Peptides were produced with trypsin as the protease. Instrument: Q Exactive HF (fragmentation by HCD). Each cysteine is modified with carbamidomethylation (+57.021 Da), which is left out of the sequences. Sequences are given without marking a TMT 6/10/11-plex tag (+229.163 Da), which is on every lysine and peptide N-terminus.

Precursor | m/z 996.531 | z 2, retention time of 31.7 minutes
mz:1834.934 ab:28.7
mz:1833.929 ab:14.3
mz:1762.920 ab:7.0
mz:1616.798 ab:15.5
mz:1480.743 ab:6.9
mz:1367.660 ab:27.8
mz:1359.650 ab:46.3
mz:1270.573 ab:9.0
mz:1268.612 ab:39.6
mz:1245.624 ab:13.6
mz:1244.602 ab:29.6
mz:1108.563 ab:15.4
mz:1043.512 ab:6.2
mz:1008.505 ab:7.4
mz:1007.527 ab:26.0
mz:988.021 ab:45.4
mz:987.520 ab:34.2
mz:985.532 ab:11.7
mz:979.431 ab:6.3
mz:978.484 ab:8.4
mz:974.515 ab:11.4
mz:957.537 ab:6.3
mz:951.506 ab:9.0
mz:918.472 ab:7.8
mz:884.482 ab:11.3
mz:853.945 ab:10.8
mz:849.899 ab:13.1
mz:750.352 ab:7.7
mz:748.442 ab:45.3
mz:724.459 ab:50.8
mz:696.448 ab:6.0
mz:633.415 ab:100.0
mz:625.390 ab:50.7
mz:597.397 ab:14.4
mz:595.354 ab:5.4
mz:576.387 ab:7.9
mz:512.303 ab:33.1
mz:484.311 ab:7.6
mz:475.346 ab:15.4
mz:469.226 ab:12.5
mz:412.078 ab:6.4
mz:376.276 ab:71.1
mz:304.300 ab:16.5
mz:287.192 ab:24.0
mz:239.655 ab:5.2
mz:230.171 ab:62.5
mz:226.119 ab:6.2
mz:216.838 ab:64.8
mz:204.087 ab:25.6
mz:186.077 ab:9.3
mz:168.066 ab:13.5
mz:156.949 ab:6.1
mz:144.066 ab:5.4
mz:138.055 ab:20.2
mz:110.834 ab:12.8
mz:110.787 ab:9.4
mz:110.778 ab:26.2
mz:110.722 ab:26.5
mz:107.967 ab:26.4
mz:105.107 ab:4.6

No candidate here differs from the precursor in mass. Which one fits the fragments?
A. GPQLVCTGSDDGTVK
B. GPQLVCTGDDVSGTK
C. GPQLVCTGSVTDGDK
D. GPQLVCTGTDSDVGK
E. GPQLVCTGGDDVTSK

A, that is, GPQLVCTGSDDGTVK. Number of matched b and y ions: 19 for A, 13 for B, 13 for C, 13 for D and 13 for E.

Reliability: 0.99
Marked peaks:
226.119 → internal PQ
230.171 → tag ion
287.192 → b1+
376.276 → y1+
475.346 → y2+
484.311 → a3+
512.303 → b3+
576.387 → y3+
597.397 → a4+
625.390 → b4+
633.415 → y4+
724.459 → b5+
748.442 → y5+
884.482 → b6+
957.537 → a7+
985.532 → b7+
987.520 → parent-H2O++
988.021 → parent-NH3++
1007.527 → y8+
1108.563 → y9+
1244.602 → b10+
1268.612 → y10+
1359.650 → b11+
1367.660 → y11+
1480.743 → y12+
1616.798 → b14+